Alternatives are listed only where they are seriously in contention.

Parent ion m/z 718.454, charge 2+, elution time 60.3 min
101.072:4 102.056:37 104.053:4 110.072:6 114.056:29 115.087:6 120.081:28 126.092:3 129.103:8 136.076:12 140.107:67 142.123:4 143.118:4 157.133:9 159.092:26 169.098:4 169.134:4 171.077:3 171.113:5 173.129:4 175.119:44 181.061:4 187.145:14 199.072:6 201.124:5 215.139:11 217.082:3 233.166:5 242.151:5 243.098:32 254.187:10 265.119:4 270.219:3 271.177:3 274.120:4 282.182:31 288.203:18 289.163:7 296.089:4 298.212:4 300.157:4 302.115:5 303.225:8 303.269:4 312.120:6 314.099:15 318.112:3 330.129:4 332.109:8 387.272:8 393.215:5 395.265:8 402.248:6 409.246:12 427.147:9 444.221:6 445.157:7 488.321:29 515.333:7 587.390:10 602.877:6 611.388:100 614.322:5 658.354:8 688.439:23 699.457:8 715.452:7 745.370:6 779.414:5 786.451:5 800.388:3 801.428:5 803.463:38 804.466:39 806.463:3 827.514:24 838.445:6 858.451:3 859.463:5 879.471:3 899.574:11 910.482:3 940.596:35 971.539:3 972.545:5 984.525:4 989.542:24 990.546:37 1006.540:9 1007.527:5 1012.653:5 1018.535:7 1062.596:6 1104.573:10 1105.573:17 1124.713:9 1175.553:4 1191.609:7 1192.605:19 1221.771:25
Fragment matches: [(101.07, "imm Q"), (175.12, "y(1)+"), (187.15, "a(2)+"), (215.14, "b(2)+"), (289.16, "y(2)+"), (395.27, "int. PK(prop)I"), (402.25, "y(3)+"), (515.33, "y(4)+"), (602.88, "y(9)-NH3++"), (611.39, "y(9)++"), (699.46, "y(5)+"), (827.51, "y(6)+"), (940.60, "y(7)+"), (1124.71, "y(8)+"), (1221.77, "y(9)+")]
Call: LTPK(prop)IQK(prop)LLNR
How sure: 90%
Modifications: propionylation on K4 and propionylation on K7
Formula: C66H118N18O17
Calculated monoisotopic mass: 1434.8922 Da
Explained intensity: 26%
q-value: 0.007
Protein: UPF0711 protein C18orf21 (C18orf21, Q32NC0)
Residues: 65-75
Neutral mass: 1434.893 Da

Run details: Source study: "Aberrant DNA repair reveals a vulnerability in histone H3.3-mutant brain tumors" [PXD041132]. Sample origin: Homo sapiens. Sample details: strain: U2OS; material: cells (histone gel bands from total extract). The digesting enzyme was trypsin. The peptide ions were fragmented by HCD; the mass spectrometer was Q Exactive HF.